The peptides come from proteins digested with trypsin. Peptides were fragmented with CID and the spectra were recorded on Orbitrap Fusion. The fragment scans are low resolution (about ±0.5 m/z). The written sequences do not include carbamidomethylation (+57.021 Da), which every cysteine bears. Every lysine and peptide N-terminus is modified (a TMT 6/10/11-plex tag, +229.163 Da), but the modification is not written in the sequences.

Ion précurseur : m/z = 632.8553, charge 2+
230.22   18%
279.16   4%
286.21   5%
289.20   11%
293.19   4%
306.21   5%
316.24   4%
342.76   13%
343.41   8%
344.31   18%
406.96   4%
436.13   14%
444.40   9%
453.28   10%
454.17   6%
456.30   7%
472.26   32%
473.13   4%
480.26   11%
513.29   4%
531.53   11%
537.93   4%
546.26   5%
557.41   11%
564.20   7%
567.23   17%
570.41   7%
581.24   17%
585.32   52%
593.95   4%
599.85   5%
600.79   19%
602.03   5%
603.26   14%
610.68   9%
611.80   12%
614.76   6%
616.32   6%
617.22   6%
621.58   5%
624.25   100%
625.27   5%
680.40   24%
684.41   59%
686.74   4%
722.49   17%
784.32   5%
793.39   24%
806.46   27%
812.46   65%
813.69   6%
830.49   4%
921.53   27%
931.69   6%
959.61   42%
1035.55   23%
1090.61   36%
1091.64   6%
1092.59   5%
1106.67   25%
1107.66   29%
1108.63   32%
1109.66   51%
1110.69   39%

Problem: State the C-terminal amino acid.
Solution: Arginine, symbol R.

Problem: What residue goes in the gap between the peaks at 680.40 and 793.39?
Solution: The residue mass of leucine or isoleucine (L/I) is 113.08, which matches the gap of 112.99.

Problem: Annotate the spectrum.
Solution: 306.21 [y(2)] | 453.28 [y(3)] | 581.24 [y(4)] | 680.40 [y(5)] | 793.39 [y(6)] | 921.53 [y(7)] | 344.31 [b(1)] | 472.26 [b(2)] | 585.32 [b(3)] | 684.41 [b(4)] | 812.46 [b(5)] | 959.61 [b(6)] | 1090.61 [b(7)] | 289.20 [y(2)-NH3] | 436.13 [y(3)-NH3] | 564.20 [y(4)-NH3] | 567.23 [b(3)-H2O] | 316.24 [a(1)] | 444.40 [a(2)] | 557.41 [a(3)] | 624.25 [p-H2O++] | 473.13 [b(2) isotope] | 1091.64 [b(7) isotope]

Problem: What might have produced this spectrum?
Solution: NQLVQFMR (confidence 0.99)